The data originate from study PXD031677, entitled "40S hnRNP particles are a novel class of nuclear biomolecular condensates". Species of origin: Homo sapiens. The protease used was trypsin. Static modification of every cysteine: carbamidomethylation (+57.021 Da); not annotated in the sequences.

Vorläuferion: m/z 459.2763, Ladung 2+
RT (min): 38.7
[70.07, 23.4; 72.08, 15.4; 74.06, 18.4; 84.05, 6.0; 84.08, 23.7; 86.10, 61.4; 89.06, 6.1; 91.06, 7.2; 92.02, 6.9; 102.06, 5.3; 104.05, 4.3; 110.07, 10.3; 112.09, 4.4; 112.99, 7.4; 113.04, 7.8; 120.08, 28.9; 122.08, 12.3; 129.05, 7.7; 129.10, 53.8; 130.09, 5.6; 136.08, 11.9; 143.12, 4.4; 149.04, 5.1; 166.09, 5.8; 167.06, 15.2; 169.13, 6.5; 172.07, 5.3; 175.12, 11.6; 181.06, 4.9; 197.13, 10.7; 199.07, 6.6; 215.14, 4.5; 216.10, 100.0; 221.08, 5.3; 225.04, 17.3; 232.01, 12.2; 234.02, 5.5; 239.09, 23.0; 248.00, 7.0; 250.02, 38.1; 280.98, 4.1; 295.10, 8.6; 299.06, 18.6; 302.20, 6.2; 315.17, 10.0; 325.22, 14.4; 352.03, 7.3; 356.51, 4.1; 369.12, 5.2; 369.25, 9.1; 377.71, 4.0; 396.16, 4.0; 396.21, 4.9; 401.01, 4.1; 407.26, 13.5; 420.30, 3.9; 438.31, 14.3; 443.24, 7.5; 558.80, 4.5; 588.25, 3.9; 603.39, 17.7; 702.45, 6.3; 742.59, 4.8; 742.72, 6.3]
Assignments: {"y1": 166.09, "y3": 407.26, "y5": 603.39, "y5^2": 302.20, "b2": 216.10, "b3": 315.17, "b2-NH3": 199.07, "a1": 74.06, "internal-PVK": 325.22, "internal-PVKL": 438.31, "immonium P": 70.07, "immonium V": 72.08, "immonium K-NH3": 84.08, "immonium L/I": 86.10, "immonium F": 120.08}
Best candidate: TNVPVKLF - fair, 80%; alternatively something else - speculative, 20%